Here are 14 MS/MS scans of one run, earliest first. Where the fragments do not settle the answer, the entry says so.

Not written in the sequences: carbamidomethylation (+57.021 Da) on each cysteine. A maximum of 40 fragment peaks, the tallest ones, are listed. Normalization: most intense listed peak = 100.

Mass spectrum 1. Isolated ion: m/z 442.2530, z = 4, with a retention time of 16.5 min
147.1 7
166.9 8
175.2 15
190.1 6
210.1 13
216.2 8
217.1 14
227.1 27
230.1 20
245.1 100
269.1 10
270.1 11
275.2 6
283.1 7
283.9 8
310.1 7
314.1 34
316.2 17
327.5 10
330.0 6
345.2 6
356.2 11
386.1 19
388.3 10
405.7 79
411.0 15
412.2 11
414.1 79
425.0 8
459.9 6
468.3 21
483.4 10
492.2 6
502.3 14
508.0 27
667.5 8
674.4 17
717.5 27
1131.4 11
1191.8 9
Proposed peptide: unknown

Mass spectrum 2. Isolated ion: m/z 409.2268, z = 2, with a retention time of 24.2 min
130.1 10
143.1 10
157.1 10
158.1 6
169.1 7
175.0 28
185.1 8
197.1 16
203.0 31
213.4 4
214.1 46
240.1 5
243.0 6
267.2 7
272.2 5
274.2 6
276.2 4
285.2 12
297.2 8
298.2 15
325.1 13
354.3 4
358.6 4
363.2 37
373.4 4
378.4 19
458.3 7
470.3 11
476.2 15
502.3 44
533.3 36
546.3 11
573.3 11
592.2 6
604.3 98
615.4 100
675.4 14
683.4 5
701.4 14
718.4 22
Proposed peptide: VNAGLSEK
Assignment confidence: 0.99
Other candidates: none
Chemical formula: C34H60N10O13
Monoisotopic mass: 816.4341 Da
Precursor error: +6.0 ppm
Peak assignments:
276.2: y2
363.2: y3
476.2: y4
533.3: y5
604.3: y6
718.4: y7
214.1: b2
285.2: b3
130.1: y1-17
458.3: y4-18
701.4: y7-17
197.1: b2-17
325.1: b4-17

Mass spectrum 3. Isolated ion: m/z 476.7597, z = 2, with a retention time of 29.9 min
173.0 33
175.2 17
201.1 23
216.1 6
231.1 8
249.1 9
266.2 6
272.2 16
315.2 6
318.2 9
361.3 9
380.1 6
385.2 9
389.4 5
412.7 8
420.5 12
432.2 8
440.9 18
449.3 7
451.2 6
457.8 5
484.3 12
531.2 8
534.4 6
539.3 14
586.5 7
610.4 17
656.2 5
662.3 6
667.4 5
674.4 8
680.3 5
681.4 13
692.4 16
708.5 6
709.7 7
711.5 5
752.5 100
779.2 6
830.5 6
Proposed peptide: TVAAAQYTK
Assignment confidence: 0.70
Other candidates: none
Peak assignments:
539.3: y4
610.4: y5
681.4: y6
752.5: y7
201.1: b2
272.2: b3
231.1: y2-17
173.0: a2
315.2: a4

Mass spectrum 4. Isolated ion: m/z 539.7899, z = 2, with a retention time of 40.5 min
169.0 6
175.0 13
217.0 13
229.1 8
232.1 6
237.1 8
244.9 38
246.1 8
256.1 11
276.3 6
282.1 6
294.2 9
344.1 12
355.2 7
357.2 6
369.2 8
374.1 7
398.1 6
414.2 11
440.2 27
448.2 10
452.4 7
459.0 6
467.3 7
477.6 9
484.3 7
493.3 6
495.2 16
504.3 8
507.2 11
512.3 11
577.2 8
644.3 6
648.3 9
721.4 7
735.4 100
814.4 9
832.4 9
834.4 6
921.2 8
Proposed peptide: DEVPVVAHGR
Assignment confidence: 0.85
Other candidates: none
Chemical formula: C46H75N15O15
Monoisotopic mass: 1077.5567 Da
Precursor error: +7.9 ppm
Peak assignments:
175.0: y1
232.1: y2
369.2: y3
440.2: y4
735.4: y7
834.4: y8
244.9: b2
344.1: b3
217.0: a2
512.3: a5

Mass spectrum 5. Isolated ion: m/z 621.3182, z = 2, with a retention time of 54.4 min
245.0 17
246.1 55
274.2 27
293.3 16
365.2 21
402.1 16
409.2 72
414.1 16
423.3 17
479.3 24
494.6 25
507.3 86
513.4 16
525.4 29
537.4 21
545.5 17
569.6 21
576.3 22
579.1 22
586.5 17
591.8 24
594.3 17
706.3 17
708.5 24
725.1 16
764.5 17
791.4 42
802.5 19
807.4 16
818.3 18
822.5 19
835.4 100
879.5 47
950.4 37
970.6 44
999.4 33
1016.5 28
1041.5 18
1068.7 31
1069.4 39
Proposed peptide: no peptide assigned

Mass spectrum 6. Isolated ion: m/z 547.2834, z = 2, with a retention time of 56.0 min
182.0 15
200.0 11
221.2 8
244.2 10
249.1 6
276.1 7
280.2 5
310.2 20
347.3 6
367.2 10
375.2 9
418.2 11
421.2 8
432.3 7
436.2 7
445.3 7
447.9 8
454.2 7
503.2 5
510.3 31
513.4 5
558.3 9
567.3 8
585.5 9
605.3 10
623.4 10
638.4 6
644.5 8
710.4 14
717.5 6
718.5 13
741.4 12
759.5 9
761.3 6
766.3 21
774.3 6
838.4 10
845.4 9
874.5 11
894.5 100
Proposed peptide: QAPSSLAEYK
Assignment confidence: 0.95
Other candidates: none
Chemical formula: C48H76N12O17
Monoisotopic mass: 1092.5451 Da
Precursor error: +6.5 ppm
Peak assignments:
310.2: y2
510.3: y4
623.4: y5
710.4: y6
894.5: y8
447.9: y8^2
200.0: b2
421.2: y3-18
605.3: y5-18
182.0: b2-18
280.2: b3-17
367.2: b4-17
454.2: b5-17
567.3: b6-17
638.4: b7-17
766.3: b8-18

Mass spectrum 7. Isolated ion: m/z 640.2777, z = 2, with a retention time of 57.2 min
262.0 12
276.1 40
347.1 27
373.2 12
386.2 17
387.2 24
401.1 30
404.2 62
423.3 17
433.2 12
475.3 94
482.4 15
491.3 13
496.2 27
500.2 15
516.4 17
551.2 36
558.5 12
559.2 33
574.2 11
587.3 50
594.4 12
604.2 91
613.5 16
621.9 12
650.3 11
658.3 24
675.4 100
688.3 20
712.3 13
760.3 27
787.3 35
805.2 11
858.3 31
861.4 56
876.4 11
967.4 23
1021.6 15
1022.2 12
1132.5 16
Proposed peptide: EECWAEAQTR
Assignment confidence: 0.99
Other candidates: none
Chemical formula: C52H78N16O20S
Monoisotopic mass: 1278.5299 Da
Precursor error: +8.5 ppm
Peak assignments:
276.1: y2
404.2: y3
475.3: y4
604.2: y5
675.4: y6
861.4: y7
1021.6: y8
805.2: b6
876.4: b7
386.2: y3-18
387.2: y3-17
1132.5: y9-18
401.1: b3-18
787.3: b6-18
858.3: b7-18
587.3: b4-18 or y5-17
658.3: y6-17 or b5-18

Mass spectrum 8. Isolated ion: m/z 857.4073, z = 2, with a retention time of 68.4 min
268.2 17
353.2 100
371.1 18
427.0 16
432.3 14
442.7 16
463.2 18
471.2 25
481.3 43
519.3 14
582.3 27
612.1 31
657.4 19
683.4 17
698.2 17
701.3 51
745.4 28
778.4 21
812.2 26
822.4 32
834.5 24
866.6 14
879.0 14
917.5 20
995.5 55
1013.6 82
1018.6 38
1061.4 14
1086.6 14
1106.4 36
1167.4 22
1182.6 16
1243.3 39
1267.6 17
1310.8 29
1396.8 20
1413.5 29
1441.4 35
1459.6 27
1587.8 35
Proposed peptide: LGAASAPGATSEPSSPNAE
Assignment confidence: 0.60
Other candidates: none
Peak assignments:
701.3: y7
917.5: y9
1018.6: y10
1243.3: y13
471.2: b6
1013.6: b12
683.4: y7-18
866.6: b11-18
995.5: b12-18

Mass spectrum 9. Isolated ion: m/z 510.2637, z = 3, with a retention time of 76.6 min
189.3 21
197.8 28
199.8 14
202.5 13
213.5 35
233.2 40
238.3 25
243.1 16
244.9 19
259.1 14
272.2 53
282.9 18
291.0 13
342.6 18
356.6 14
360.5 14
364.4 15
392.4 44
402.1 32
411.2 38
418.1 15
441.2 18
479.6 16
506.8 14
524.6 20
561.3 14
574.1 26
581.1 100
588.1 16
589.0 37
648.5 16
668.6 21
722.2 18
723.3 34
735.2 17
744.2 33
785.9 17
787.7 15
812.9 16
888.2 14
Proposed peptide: unidentified

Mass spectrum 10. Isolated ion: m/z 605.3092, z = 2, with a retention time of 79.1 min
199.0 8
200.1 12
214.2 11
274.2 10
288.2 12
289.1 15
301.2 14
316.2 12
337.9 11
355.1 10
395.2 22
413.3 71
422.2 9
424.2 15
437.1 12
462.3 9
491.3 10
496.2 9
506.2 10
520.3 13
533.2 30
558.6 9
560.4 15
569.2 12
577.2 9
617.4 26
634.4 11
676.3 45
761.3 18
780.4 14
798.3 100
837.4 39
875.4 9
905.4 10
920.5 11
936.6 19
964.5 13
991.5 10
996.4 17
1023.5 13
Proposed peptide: VSSVGYVEDVR
Assignment confidence: 0.90
Other candidates: none
Chemical formula: C52H84N14O19
Monoisotopic mass: 1208.6037 Da
Precursor error: +0.1 ppm
Peak assignments:
617.4: y5
780.4: y6
837.4: y7
936.6: y8
1023.5: y9
355.1: b4-18
274.2: b3 or y2

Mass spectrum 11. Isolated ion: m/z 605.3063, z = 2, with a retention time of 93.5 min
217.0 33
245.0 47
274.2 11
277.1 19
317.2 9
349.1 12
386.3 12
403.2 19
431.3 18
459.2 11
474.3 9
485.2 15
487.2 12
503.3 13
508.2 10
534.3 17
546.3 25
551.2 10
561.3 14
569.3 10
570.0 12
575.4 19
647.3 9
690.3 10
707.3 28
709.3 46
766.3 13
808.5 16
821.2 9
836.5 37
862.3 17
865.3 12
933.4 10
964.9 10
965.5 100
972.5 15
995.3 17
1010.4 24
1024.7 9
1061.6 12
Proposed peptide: unidentified

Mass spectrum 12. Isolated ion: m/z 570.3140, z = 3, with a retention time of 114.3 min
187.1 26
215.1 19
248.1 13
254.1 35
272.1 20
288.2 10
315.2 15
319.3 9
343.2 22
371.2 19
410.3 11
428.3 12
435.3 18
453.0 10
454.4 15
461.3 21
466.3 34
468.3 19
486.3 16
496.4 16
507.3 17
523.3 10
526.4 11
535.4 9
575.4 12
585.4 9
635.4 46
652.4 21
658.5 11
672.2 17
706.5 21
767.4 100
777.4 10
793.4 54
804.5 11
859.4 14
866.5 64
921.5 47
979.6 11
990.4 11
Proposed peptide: GERFAGVGSAALSAFLR
Assignment confidence: 0.80
Other candidates: none
Peak assignments:
288.2: y2
435.3: y3
706.5: y6
777.4: y7
468.3: y9^2
187.1: b2
343.2: b3
315.2: a3

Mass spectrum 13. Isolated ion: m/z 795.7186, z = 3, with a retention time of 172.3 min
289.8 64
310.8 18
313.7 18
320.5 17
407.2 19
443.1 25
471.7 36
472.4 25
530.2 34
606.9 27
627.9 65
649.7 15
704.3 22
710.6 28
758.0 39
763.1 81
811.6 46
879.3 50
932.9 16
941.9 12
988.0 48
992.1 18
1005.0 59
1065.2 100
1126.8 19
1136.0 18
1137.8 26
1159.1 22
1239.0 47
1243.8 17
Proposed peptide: none found

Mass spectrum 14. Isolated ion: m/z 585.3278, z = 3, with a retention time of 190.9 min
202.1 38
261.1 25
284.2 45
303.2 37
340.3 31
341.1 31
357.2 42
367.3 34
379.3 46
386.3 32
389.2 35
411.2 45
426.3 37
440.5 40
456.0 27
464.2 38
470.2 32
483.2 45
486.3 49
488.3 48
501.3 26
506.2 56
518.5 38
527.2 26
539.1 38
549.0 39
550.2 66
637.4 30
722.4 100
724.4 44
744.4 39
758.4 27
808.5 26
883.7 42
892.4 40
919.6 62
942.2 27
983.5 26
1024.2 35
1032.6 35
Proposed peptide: unknown

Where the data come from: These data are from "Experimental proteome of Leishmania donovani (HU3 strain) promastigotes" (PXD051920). Organism of origin: Leishmania donovani. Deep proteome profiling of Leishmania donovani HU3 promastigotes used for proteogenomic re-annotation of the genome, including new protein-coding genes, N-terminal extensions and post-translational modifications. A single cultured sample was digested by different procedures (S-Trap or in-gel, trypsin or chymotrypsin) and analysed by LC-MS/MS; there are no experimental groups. Mid-log promastigotes lysed in SDS/urea buffer; S-Trap trypsin digestion or short-run SDS-PAGE in-gel digestion with trypsin or chymotrypsin; C18 desalting; nanoLC (180 min gradient, C18) on LTQ-Orbitrap Velos Pro, top-20 DDA with dynamic exclusion. Sample details: strain: HU3; material: promastigote cells; time: mid-logarithmic growth phase; medium: RPMI with 10% fetal bovine serum and hemin. Enzyme used for proteolysis: trypsin. Instrument for these spectra: LTQ Orbitrap Velos. Expect fragment mass errors of up to 0.5 m/z.